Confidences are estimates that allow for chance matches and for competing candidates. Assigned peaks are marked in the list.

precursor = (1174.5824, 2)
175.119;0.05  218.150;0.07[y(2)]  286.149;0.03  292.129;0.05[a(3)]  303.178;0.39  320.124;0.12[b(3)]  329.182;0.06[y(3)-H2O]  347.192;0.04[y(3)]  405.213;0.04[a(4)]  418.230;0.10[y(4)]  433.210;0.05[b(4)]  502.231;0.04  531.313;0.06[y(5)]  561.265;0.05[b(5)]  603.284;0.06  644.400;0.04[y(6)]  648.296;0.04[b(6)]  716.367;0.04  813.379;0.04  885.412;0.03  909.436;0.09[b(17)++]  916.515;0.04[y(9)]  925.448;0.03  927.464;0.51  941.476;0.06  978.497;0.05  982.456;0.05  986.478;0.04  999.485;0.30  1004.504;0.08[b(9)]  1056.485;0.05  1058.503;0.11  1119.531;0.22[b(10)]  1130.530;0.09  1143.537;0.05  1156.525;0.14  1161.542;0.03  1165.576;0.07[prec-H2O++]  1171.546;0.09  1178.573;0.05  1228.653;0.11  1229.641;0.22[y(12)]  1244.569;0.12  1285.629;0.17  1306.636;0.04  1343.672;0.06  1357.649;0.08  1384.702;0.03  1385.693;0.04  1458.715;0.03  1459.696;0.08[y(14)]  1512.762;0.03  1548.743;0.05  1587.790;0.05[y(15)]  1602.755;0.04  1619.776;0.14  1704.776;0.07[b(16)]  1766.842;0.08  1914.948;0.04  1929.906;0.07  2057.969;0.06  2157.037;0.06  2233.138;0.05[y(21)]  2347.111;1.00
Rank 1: N[Deamidated]GFIQSLKDDPSQ[Deamidated]SANLLAEAK
Estimated confidence: 90%
Next best: N[Deamidated]GFIQSLKDDPSQSAN[Deamidated]LLAEAK (prob. 5%)
The fragments leave the site open.
Mods: deamidation on N1 and deamidation on Q13 | Chemical formula: C101H162N26O38 | Precursor error: -1.7 ppm | Cleavages seen: 15 of 21 | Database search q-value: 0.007 | Protein: Immunoglobulin G-binding protein A (spa, P38507) | Neutral mass: 2347.150 Da

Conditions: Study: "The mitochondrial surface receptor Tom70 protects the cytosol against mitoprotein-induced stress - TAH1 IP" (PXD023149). Organism of origin: Saccharomyces cerevisiae. Recorded for this sample: material: cell lysate; extract: GFP-Trap immunoprecipitate. The digesting enzyme was trypsin. For these measurements the instrument was Q Exactive HF. Fragment m/z values are singly charged equivalents where a charge could be assigned, and as recorded otherwise.